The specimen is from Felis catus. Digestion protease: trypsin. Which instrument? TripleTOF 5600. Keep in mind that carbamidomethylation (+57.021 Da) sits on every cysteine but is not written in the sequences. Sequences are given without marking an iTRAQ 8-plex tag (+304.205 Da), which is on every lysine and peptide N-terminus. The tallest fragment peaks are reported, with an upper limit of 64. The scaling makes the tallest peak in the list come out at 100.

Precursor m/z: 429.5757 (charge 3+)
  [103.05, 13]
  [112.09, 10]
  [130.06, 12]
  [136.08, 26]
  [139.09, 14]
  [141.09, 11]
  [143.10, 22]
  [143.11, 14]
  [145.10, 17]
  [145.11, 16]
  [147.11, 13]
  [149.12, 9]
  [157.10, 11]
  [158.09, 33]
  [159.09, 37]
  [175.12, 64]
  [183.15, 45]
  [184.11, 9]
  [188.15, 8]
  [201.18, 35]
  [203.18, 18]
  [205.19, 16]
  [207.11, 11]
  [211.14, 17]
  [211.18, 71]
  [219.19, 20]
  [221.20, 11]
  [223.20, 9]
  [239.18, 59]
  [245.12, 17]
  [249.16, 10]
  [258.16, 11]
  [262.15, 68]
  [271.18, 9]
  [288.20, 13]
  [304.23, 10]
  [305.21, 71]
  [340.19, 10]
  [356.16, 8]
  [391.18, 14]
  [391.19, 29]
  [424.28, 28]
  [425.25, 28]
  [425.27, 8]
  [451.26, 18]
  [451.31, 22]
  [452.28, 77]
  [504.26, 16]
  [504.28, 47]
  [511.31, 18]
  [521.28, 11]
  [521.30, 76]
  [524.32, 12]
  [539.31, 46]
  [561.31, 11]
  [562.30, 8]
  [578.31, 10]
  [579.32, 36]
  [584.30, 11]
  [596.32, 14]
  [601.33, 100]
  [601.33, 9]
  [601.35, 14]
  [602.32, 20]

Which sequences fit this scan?
FSFPLESR (fairly confident, 90%)

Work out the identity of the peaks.
b1 (452.28) | b2-H2O (521.30) | intact tag (305.21) | y2 (262.15) | y1 (175.12) | y4 (504.28) | b2 (539.31) | y1-NH3 (158.09) | y3 (391.19) | a1 (424.28) | a2 (511.31) | y2-NH3 (245.12) | y5-NH3 (584.30) | int(PLE) (340.19) | imm. R-NH3 (112.09) | y5 (601.33)

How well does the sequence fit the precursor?
Calculation gives m/z 429.5731, hence an error of +6.2 ppm.

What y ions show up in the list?
y1, y2, y3, y4 and y5.

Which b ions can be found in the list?
b1 and b2.

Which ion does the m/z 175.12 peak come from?
Assignment for m/z 175.12: y1, i.e. the last residue (R), charge 1+.